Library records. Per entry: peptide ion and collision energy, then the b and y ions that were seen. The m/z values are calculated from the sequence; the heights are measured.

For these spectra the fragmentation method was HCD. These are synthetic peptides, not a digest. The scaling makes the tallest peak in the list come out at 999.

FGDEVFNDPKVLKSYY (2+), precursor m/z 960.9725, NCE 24
182.0812 40 y1
205.0972 20 b2
320.1241 150 b3
345.1445 120 y2
432.1765 90 y3
449.1667 310 b4
548.2351 360 b5
560.2715 310 y4
624.7984 10 b11^2
673.3555 200 y5
681.3405 10 b12^2
687.3586 70 y11^2
695.3035 130 b6
736.8928 100 y12^2
745.3879 220 b13^2
772.4240 80 y6
788.9039 380 b14^2
801.4141 170 y13^2
809.3464 50 b7
858.9276 90 y14^2
870.4356 619 b15^2
887.4384 60 y15^2
900.5189 20 y7
924.3734 759 b8
997.5717 999 y8
1112.5986 80 y9
1149.5211 30 b10
1226.6416 110 y10
1248.5895 110 b11
1361.6736 140 b12
1373.7100 230 y11
1472.7784 50 y12
1489.7686 90 b13
1576.8005 20 b14

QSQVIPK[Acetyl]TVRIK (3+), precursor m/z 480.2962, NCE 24
147.1128 20 y1
216.0979 40 b2
308.7107 20 y5^2
442.2898 999 y7^2
443.2249 40 b4
498.8318 370 y8^2
515.3664 20 y4
548.3661 200 y9^2
556.3090 20 b5
612.3953 90 y10^2
616.4141 70 y5
655.9114 80 y11^2
786.5196 20 y6
883.5724 210 y7

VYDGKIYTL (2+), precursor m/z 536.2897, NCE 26
132.1019 110 y1
233.1496 140 y2
263.1390 320 b2
378.1660 60 b3
396.2129 30 y3
470.7424 20 b8^2
486.7555 70 y8^2
509.2970 10 y4
563.2824 20 b5
637.3920 20 y5
676.3665 40 b6
694.4134 170 y6
809.4404 999 y7
839.4298 90 b7
940.4775 90 b8
972.5037 340 y8

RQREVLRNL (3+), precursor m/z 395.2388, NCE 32
132.1019 368 y1
221.1377 526 b3^2
246.1448 53 y2
285.1670 315 b2
285.6590 526 b4^2
335.1932 473 b5^2
391.7352 736 b6^2
402.2459 841 y3
441.2681 53 b3
450.2747 53 y7^2
469.7858 158 b7^2
514.3040 579 y8^2
515.3300 999 y4
614.3984 579 y5
743.4410 315 y6

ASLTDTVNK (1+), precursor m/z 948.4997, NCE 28
147.1128 80 y1
261.1557 839 y2
272.1605 90 b3
360.2242 559 y3
373.2082 170 b4
461.2718 999 y4
488.2351 230 b5
576.2988 450 y5
589.2828 639 b6
677.3464 549 y6
688.3512 400 b7
790.4305 230 y7
802.3941 190 b8
877.4625 120 y8

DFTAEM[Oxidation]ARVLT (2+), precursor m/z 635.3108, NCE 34
120.0655 310 y1
233.1496 250 y2
263.1026 999 b2
364.1503 420 b3
418.2207 30 y7^2
435.1874 40 b4
453.7393 20 y8^2
469.7055 100 b8^2
488.3191 220 y4
519.2397 20 b9^2
559.3562 340 y5
564.2300 30 b5
575.7817 10 b10^2
706.3916 300 y6
835.4342 430 y7
906.4713 380 y8
938.4036 130 b8
1007.5190 300 y9
1037.4720 160 b9
1150.5562 20 b10